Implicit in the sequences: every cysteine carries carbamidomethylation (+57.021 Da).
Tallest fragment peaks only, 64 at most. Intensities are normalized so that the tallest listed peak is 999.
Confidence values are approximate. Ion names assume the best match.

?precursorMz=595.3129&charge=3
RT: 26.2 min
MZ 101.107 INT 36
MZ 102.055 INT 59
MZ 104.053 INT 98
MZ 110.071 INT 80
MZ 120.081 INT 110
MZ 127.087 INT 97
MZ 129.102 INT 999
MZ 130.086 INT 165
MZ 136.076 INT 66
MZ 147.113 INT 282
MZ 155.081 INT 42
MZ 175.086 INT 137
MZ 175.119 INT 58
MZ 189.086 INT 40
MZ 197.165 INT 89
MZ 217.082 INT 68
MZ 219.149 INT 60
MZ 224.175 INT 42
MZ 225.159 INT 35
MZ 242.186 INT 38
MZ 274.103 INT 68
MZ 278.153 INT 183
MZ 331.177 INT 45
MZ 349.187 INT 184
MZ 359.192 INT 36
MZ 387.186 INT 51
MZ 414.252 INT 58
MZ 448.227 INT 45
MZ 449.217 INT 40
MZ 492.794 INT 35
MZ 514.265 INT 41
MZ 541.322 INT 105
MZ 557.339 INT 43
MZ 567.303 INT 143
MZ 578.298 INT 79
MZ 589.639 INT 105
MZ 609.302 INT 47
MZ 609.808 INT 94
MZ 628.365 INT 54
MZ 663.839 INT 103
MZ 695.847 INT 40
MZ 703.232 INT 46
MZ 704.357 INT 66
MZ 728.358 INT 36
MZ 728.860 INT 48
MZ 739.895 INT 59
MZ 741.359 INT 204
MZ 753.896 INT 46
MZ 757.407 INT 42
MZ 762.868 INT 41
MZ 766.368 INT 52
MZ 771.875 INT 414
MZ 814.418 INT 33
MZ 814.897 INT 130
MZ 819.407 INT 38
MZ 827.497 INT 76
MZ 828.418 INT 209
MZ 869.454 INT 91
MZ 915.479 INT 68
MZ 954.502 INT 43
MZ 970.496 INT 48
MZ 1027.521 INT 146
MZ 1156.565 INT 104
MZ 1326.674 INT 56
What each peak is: 147.113: y1 | 278.153: y2 | 578.298: y5 | 741.359: y6 | 869.454: y7 | 970.496: y8 | 1027.521: y9 | 514.265: y9^2+ | 1156.565: y10 | 1326.674: y12 | 663.839: y12^2+ | 728.358: y13^2+ | 771.875: y14^2+ | 828.418: y15^2+ | 242.186: b2 | 628.365: b6 | 757.407: b7 | 915.479: b9 | 704.357: b13^2+ | 753.896: b14^2+ | 819.407: b15^2+ | 129.102: y1-H2O | 130.086: y1-NH3 | 762.868: y14-H2O^2+ | 224.175: b2-H2O | 225.159: b2-NH3 | 695.847: b13-NH3^2+ | 101.107: a1 | 589.639: parent-NH3^3+ | 189.086: internal SE-CO | 217.082: internal SE | 274.103: internal SEG | 387.186: internal LSEG | 102.055: imm E | 104.053: imm M | 136.076: imm Y | 728.860: y13^2+ 13C
Call: KLSEGLEGTKYSNVMK (99%)
Molecular formula: C77H130N20O26S; Monoisotopic mass: 1782.9186 Da; Matched intensity: 68%; Bond coverage: 13 of 15; Neutral mass: 1782.917 Da; Order not fixed by the main ion series: G5-L6, S12-N13

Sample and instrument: The material is from Homo sapiens. Conditions of this sample: material: right atrium biopsy; clinical group: mitral valve regurgitation; fraction: 2. Proteins were subjected to digestion with trypsin. Which instrument and fragmentation? Q Exactive and HCD.